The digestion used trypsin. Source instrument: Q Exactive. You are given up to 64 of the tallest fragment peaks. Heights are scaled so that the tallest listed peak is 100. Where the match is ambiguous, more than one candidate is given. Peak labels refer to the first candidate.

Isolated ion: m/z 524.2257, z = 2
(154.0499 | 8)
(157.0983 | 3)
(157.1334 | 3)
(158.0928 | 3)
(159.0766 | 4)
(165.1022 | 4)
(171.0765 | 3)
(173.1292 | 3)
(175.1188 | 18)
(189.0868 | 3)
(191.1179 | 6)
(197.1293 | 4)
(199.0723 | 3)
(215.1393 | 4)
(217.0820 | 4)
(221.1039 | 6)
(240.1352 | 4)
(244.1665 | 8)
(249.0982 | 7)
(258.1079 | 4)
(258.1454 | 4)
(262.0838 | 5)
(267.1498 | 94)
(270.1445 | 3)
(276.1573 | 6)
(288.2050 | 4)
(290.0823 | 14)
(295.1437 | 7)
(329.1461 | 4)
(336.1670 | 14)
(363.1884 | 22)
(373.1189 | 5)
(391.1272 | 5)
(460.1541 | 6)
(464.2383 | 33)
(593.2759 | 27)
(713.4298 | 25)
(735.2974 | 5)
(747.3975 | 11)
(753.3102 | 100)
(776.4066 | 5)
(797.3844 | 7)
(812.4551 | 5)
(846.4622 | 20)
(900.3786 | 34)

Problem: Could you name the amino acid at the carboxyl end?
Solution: Residue: lysine (K).

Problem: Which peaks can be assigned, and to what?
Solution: 753.3102 (y6), 267.1498 (a2), 900.3786 (y7), 464.2383 (y4), 593.2759 (y5), 363.1884 (y3), 290.0823 (int. C[+57.0215]E), 295.1437 (b2), 276.1573 (y2), 373.1189 (int. C[+57.0215]ET-H2O), 391.1272 (int. C[+57.0215]ET), 735.2974 (y6-H2O), 262.0838 (int. C[+57.0215]E-CO), 217.0820 (int. SE), 258.1454 (y2-H2O), 189.0868 (int. TS), 199.0723 (int. SE-H2O), 171.0765 (int. TS-H2O)

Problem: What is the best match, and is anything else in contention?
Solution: FFC[+57.0215]ETSEK (0.99)

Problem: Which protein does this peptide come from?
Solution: Clathrin heavy chain (CHC, B7G4Y3, Phaeodactylum tricornutum), residues 1568 to 1575 (shared; other genes: 3).

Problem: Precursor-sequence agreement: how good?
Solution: -1.0 ppm, based on a calculated m/z of 524.2262.